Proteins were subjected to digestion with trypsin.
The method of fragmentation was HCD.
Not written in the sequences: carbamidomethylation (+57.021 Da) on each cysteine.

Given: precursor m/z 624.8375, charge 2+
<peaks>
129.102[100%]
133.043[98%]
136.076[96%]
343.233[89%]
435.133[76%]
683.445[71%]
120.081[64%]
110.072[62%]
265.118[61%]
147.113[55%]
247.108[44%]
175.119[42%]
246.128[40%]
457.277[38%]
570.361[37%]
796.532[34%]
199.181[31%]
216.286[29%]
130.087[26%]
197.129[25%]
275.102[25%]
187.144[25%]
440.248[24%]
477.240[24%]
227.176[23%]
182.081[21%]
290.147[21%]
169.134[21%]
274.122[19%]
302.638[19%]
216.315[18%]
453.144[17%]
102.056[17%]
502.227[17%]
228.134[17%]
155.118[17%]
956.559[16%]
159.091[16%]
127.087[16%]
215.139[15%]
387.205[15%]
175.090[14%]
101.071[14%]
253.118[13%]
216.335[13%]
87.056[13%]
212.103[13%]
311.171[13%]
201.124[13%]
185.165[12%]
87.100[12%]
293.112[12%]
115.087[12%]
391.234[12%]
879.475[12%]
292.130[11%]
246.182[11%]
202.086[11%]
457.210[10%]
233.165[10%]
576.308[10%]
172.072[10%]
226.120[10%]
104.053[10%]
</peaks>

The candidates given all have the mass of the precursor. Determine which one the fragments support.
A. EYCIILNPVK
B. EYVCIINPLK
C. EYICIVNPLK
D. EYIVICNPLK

A = EYCIILNPVK.

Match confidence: 99%
Explained peaks:
- imm(N), 87.056
- a(1), 102.056
- y(1)-H2O, 129.102
- y(1)-NH3, 130.087
- imm(C(cam)), 133.043
- imm(Y), 136.076
- y(1), 147.113
- y(2), 246.182
- a(2), 265.118
- b(2)-H2O, 275.102
- b(2), 293.112
- internal NPV, 311.171
- y(3), 343.233
- internal CII, 387.205
- b(3)-H2O, 435.133
- y(4)-NH3, 440.248
- b(3), 453.144
- y(4), 457.277
- y(5), 570.361
- y(6), 683.445
- y(7), 796.532
- y(8), 956.559